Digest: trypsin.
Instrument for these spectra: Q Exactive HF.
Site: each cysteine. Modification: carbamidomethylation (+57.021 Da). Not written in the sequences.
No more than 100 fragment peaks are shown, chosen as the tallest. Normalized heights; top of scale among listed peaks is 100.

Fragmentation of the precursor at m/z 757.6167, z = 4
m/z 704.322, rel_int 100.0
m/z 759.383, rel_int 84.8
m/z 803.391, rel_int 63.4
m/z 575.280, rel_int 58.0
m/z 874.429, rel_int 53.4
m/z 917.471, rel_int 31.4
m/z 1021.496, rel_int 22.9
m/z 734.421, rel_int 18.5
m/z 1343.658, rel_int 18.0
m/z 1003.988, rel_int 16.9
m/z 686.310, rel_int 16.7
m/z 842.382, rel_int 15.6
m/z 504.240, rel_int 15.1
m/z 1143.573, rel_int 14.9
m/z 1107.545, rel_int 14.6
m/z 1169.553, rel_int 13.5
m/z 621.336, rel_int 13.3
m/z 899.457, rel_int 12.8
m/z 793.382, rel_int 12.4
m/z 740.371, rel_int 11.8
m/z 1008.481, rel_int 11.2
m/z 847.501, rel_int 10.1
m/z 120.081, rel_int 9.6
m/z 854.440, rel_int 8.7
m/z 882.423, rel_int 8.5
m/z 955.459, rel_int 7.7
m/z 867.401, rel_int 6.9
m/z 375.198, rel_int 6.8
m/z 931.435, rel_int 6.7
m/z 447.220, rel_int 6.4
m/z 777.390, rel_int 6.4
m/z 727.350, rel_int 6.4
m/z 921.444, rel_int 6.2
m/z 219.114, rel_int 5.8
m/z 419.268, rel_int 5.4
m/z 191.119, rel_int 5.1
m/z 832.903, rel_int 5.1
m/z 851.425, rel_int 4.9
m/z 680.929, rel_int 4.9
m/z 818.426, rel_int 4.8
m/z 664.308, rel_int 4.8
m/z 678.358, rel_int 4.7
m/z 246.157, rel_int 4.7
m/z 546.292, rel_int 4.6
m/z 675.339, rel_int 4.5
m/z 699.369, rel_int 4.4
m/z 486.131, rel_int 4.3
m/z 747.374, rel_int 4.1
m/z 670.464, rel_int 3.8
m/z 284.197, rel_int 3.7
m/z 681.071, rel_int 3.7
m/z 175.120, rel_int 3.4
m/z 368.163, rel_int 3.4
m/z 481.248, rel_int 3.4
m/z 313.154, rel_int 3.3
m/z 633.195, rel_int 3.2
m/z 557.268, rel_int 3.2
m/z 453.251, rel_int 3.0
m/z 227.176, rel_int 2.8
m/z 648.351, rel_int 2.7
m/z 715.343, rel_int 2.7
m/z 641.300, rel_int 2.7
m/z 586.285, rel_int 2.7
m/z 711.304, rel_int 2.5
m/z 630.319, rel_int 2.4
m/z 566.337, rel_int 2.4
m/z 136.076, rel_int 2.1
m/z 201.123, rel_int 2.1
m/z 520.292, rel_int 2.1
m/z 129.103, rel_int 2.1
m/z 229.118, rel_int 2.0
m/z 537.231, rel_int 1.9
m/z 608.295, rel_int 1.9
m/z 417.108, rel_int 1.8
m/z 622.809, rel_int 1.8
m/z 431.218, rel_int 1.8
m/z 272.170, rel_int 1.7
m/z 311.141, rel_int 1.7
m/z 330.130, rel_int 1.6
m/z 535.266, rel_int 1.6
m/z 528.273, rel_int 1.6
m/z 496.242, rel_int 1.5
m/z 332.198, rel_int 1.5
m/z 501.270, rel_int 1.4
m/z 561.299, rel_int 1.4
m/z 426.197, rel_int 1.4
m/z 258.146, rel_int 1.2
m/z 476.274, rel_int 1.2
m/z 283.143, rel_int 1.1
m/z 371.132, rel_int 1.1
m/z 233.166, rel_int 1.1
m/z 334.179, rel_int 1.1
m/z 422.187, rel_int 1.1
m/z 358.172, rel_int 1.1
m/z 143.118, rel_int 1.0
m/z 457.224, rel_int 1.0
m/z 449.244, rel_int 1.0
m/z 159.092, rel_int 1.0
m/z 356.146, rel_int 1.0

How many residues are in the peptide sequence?
Peptide length = 26 residues.

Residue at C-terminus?
R, arginine.

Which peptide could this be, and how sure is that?
- AFLDVEKNPEEAKDWSFFAVEAEEAR, probability 0.99

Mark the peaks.
mz,ion
120.081,imm. F
159.092,imm. W
175.120,y1
191.119,a2
201.123,internal-LD-28
219.114,b2
229.118,internal-LD
246.157,y2
258.146,internal-EK
330.130,internal-EEA
332.198,b3
356.146,internal-PEE
358.172,y3-17
375.198,y3
447.220,b4
504.240,y4
546.292,b5
557.268,y5-18
575.280,y5
675.339,b6
686.310,y6-18
704.322,y6
803.391,y7
874.429,y8
899.457,b8-18
917.471,b8
921.444,b16-18^2
1003.988,b17^2
1021.496,y9
1143.573,b10
1343.658,b12

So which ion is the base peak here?
The signal at m/z 704.322 corresponds to y6, namely the last 6 residues (EAEEAR), charge 1+.

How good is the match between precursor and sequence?
Error +2.6 ppm vs. calculated m/z 757.6147.

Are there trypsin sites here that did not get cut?
The count is 2, after K7 and K13.